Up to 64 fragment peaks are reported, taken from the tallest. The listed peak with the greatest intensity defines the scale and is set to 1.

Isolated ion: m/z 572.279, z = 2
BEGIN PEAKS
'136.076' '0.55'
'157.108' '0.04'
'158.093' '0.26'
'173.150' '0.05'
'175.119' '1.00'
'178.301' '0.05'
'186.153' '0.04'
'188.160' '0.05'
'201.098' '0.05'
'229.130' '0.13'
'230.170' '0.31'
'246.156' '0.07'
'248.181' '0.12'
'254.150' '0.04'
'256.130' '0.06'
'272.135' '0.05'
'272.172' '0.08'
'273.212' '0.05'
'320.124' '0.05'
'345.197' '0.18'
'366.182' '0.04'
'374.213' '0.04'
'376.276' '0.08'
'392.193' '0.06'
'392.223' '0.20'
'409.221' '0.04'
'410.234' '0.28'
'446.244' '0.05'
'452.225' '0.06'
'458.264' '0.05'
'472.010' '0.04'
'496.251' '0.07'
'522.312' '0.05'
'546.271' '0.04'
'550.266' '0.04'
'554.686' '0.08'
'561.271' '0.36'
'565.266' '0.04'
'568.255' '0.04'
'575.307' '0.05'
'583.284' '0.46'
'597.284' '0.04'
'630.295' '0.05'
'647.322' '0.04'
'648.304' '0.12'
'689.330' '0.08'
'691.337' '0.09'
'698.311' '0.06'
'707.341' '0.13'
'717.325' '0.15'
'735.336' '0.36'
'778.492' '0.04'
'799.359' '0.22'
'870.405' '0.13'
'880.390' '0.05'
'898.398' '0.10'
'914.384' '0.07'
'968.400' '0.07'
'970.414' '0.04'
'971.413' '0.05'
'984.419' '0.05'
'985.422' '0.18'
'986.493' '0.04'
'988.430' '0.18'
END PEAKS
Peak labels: [(136.08, "Imm-Y"), (157.11, "y1-H2O"), (158.09, "y1-NH3"), (175.12, "y1"), (229.13, "y2-NH3"), (230.17, "whole tag"), (246.16, "y2"), (345.20, "b1"), (392.19, "y3-NH3"), (409.22, "y3"), (446.24, "b2"), (496.25, "y4"), (561.27, "b3"), (583.28, "y5"), (630.30, "b4-H2O"), (648.30, "b4"), (698.31, "y6"), (707.34, "a5"), (717.33, "b5-H2O"), (735.34, "b5"), (799.36, "y7"), (870.41, "a6"), (880.39, "b6-H2O"), (898.40, "b6")]
Best candidate: [TMT6plex]-DTDSSYAR - confident
Intensity explained: 64%
Cleavages seen: 7 of 7
Protein match: Ataxin-2 (Atxn2, O70305)
Protein positions: 312-319
Observed mass: 1142.543 Da
Stretches of unproven order: none

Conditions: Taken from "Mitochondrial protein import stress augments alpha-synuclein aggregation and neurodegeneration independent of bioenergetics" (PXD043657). The analysed material came from Mus musculus. Experimental condition: material: spinal cord, Triton X-100 insoluble fraction; extract: 0.5% Triton X-100 insoluble fraction. Enzyme used for proteolysis: trypsin. Mass spectrometer: Orbitrap Fusion Lumos.